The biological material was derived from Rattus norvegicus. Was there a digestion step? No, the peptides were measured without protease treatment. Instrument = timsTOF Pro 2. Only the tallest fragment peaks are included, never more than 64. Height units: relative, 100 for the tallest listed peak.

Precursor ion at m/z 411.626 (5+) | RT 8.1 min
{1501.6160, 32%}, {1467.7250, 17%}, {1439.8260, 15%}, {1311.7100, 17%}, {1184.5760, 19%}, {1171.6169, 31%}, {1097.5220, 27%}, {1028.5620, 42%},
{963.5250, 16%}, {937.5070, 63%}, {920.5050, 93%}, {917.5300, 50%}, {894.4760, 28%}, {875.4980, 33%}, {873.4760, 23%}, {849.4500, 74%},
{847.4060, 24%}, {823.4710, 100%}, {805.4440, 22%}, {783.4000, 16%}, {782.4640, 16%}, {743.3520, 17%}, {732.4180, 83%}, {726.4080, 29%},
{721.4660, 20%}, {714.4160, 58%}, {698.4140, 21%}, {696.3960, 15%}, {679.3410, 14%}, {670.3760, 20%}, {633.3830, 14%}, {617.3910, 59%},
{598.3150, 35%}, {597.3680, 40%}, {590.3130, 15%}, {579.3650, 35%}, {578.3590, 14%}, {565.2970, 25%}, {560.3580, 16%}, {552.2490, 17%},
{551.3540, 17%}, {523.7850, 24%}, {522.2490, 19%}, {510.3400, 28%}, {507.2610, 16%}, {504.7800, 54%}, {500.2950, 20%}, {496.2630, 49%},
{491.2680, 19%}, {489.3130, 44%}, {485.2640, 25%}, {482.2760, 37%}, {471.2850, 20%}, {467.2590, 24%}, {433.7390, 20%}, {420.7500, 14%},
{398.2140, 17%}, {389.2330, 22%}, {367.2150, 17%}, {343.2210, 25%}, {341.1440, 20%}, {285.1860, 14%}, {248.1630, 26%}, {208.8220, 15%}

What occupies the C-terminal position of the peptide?
K = lysine.

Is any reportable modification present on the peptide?
None.

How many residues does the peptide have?
Residue count: 19.

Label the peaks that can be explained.
y2 (248.1630) | internal PEN (341.1440) | y3-H2O (343.2210) | b9-NH3++ (496.2630) | b9++ (504.7800) | b4 (510.3400) | y10++ (523.7850) | y5 (560.3580) | b16+++ (565.2970) | b5-H2O (579.3650) | b5 (597.3680) | y6 (617.3910) | y7-H2O (714.4160) | y7 (732.4180) | b15++ (783.4000) | b7-H2O (805.4440) | b7 (823.4710) | y9 (917.5300) | b8-NH3 (920.5050) | b8 (937.5070) | y10-H2O (1028.5620)

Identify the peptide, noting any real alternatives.
PKRKSPENAEGKDGAKLTK 99%

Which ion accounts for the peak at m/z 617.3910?
The peak at m/z 617.3910 is the ion y6, which here means the last 6 residues (GAKLTK), charge 1+.

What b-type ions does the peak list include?
b4, b5, b7, b8, b9, b15 and b16.

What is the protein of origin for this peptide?
High mobility group nucleosome-binding domain-containing protein 3 (Hmgn3, Q66H40), residues 2 to 20.